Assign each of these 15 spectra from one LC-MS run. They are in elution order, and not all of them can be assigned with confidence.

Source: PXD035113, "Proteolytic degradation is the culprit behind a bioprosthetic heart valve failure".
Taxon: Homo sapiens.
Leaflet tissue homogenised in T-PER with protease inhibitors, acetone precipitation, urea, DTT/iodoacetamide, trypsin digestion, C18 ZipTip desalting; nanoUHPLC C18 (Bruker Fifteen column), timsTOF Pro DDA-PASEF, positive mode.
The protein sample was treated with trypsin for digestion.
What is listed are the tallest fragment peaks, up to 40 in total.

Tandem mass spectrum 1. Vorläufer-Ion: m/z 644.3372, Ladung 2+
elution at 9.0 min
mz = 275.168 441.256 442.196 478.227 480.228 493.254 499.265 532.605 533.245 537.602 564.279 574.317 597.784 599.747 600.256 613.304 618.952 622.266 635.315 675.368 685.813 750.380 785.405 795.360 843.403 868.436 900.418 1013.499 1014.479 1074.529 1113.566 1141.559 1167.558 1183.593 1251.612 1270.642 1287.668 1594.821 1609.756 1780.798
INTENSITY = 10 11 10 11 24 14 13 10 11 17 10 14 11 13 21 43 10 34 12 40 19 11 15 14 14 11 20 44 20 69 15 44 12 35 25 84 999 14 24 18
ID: GNLRGN[Deamidated]TEGLQK 0.75; alternatively GN[Deamidated]LRGNTEGLQK 0.05
Matched peaks for the first candidate:
y2 275.168
y5 574.317
y6 675.368
b4 441.256
b6 613.304
b8 843.403
b9 900.418
b10 1013.499
b11 1141.559
y9-H2O^2 493.254
b9-NH3^2 442.196
a11 1113.566
precursor 1287.668

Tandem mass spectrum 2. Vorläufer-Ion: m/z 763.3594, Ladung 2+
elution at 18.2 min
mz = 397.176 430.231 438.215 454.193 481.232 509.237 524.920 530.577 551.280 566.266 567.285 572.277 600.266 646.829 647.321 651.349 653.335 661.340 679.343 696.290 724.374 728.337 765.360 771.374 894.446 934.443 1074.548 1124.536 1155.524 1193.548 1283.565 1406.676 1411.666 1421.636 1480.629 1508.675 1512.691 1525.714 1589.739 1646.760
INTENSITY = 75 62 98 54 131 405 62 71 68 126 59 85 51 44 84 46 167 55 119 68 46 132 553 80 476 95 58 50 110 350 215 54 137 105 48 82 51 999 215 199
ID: NKEGYYGYTGAFR 0.75
Matched peaks:
y7 771.374
y8 934.443
y11 1283.565
y12 1411.666
precursor 1525.714

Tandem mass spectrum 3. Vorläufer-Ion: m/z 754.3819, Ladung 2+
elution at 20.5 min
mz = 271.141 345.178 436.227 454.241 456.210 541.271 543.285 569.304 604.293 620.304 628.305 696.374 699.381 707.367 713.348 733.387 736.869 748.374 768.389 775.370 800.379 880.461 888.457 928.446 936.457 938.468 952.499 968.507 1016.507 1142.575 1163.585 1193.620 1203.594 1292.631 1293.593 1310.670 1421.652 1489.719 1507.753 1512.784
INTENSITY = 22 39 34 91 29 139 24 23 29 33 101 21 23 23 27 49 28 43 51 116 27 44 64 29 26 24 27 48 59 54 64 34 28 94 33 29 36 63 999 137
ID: SKEFQLFSSP[Oxidation]HGK 0.60; alternatively SKEFQLFSSPH[Oxidation]GK 0.10
Matched peaks for the first candidate:
y4 454.241
y5 541.271
y6 628.305
y7 775.370
y8 888.457
y9 1016.507
y10 1163.585
y11 1292.631
b3 345.178
b5 620.304
b6 733.387
b7 880.461
y4-H2O 436.227
precursor 1507.753

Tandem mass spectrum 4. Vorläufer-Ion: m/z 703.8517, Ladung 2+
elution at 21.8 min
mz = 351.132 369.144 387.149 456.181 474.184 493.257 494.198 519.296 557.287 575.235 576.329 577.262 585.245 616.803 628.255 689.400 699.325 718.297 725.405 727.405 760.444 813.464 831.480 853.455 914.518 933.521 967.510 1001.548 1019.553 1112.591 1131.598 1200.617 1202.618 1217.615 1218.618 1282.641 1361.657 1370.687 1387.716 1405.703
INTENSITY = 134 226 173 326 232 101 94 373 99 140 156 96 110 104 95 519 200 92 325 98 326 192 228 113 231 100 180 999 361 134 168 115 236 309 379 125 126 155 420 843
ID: not identified

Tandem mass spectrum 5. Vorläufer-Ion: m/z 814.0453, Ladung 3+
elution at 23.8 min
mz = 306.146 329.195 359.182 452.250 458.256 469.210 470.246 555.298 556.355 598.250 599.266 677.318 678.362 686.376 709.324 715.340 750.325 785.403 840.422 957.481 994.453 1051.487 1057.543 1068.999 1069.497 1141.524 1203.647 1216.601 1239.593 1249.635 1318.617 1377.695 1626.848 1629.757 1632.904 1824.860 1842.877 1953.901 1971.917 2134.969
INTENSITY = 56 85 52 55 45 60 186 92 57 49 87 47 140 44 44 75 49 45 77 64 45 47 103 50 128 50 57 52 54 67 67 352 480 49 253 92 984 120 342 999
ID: [Carbamidomethyl]-TFYEPGEEITYSC[Carbamidomethyl]KPGYVSR 0.40
Matched peaks:
y6 678.362
y10 1216.601
y16 1842.877
y17 1971.917
y18 2134.969
y19^2 1141.524
b2 306.146
b3 469.210
b4 598.250
y16-H2O 1824.860
y17-H2O 1953.901

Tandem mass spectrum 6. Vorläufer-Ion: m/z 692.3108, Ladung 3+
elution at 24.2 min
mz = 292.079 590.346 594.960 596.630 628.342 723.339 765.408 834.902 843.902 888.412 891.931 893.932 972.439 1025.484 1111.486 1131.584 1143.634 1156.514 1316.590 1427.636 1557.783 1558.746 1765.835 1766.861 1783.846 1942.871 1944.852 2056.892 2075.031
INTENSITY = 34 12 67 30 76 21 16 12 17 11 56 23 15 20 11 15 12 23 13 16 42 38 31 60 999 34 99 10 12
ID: MC[Carbamidomethyl]PQLQ[Deamidated]QYEMHGPEGLR 0.70; alternatively MC[Carbamidomethyl]PQLQQ[Deamidated]YEMHGPEGLR 0.15; alternatively MC[Carbamidomethyl]PQ[Deamidated]LQQYEMHGPEGLR 0.10
Taxon: Homo sapiens
Matched peaks for the first candidate:
y6 628.342
y7 765.408
y9 1025.484
y11 1316.590
y12^2 723.339
y13 1558.746
y14^2 843.902
y15 1783.846
y16^2 972.439
b2 292.079
y12-H2O 1427.636
y14-H2O^2 834.902
y15-H2O 1765.835

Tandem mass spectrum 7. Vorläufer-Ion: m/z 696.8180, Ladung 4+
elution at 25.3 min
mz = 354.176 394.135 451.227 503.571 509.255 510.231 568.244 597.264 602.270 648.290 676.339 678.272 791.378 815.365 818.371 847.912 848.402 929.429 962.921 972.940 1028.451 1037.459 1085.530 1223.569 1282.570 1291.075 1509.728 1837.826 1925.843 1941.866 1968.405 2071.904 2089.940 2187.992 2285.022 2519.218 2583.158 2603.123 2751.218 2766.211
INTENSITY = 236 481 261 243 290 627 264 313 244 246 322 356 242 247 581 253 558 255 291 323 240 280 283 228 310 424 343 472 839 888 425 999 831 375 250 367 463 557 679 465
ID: not identified

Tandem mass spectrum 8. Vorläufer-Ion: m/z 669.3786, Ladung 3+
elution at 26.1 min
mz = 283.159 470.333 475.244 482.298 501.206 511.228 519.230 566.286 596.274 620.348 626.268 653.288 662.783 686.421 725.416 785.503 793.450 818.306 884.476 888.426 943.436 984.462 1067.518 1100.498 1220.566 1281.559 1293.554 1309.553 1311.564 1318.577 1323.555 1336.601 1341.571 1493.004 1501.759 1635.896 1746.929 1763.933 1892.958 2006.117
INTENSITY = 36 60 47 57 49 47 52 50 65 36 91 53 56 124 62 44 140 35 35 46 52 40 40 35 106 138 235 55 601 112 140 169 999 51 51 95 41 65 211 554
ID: IKEGETITEVIHGEPIIK 0.70
Matched peaks:
y4 470.333
y7 793.450
y13^2 725.416
y15 1635.896
b16 1746.929
precursor 2006.117

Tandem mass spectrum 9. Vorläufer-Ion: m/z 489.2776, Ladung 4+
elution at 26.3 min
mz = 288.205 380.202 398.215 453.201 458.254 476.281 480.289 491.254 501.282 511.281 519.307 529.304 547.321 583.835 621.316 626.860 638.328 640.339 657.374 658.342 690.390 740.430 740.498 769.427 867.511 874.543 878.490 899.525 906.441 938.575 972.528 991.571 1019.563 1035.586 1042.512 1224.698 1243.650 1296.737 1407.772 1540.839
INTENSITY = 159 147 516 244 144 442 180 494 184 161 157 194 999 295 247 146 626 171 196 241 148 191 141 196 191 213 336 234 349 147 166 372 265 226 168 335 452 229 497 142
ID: FLHN[Deamidated]SILRPSLQASTLR 0.50; alternatively FLHNSILR[Deamidated]PSLQASTLR 0.10
Matched peaks for the first candidate:
y2 288.205
y4 476.281
y5 547.321
y9 972.528
b3 398.215
b12 1407.772
y5-H2O 529.304
y6-H2O 657.374
y6-NH3 658.342
y11-NH3 1224.698
b3-H2O 380.202

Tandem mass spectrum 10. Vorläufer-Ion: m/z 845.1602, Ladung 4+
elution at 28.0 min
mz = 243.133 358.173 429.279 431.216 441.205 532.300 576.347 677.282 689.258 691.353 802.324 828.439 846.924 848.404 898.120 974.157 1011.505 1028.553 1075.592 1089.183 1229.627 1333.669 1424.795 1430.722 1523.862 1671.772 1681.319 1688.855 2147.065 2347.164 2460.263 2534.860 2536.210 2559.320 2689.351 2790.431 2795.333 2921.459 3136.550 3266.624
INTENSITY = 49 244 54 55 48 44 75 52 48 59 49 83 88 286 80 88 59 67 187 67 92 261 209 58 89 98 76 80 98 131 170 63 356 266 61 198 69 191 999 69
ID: unassigned

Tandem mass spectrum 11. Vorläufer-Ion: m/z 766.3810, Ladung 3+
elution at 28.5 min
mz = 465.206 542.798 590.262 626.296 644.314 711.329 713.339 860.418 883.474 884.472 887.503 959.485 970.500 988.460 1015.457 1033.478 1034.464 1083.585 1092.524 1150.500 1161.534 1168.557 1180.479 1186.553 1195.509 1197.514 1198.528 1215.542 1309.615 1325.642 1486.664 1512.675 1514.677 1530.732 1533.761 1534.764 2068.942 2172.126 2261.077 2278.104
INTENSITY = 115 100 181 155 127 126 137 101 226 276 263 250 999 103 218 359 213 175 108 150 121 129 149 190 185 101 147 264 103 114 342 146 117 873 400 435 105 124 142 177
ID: QSNNKYAASSYLSLT[Dehydrated]PEQWK 0.20; alternatively QSNNKYAASSYLSLTPE[Dehydrated]QWK 0.15
Matched peaks for the first candidate:
y7 883.474
y8 970.500
y9 1083.585
b10-H2O 1033.478
b10-NH3 1034.464
b11-NH3 1197.514
b12-H2O 1309.615
b11-NH3+i 1198.528

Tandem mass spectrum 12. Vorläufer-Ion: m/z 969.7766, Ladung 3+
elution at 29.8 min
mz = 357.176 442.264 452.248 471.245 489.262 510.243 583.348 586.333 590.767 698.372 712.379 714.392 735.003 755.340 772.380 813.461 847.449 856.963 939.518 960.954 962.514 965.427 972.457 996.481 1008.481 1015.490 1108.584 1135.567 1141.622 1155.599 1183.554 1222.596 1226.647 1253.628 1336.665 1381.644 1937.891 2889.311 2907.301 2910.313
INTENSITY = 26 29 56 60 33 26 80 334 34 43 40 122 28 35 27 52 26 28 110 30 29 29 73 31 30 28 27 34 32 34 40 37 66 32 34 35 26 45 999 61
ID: unidentified

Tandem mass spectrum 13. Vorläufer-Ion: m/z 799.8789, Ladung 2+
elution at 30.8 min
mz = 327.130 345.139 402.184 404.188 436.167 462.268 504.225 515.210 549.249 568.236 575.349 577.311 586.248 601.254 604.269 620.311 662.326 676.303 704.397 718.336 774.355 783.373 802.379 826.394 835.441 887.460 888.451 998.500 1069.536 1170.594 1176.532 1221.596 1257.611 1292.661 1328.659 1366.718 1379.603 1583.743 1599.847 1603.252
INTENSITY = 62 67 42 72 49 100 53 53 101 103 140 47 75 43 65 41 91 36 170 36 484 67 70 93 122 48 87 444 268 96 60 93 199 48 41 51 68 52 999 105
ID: IYFC[Carbamidomethyl]QIPC[Carbamidomethyl]LN[Deamidated]GGR 0.55
Matched peaks:
y4 404.188
y7 774.355

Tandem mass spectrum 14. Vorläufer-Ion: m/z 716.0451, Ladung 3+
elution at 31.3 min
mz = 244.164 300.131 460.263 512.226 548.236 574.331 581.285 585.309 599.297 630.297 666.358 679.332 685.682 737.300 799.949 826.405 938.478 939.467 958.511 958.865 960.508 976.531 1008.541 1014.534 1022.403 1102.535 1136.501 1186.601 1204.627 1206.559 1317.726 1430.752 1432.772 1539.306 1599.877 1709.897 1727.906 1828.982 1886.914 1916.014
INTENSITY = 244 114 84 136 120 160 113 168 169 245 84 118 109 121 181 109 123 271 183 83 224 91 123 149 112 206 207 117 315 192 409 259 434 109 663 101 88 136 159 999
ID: MVSTEPLALTETDIC[Carbamidomethyl]KLPK 0.90
PTMs: carbamidomethylation on C15; Monoisotopic mass: 2145.1061 Da; Taxon: Homo sapiens; Order not fixed by the main ion series: M1-V2, P6-A8, T10-L17, P18-K19
Matched peaks:
y2 244.164
y10 1204.627
y11 1317.726
y14^2 799.949
y15 1727.906
y16 1828.982
y17 1916.014
y17^2 958.511
b5 548.236
y10-H2O 1186.601
y15-H2O 1709.897

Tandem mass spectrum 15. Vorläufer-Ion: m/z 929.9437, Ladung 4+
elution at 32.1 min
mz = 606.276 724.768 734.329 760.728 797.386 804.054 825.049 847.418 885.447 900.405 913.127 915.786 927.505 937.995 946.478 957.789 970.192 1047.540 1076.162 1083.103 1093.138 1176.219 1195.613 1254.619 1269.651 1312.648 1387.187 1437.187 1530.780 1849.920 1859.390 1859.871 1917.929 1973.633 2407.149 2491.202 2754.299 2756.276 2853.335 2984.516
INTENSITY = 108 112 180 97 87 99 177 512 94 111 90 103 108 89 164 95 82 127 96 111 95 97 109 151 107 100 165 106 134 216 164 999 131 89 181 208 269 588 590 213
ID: no confident match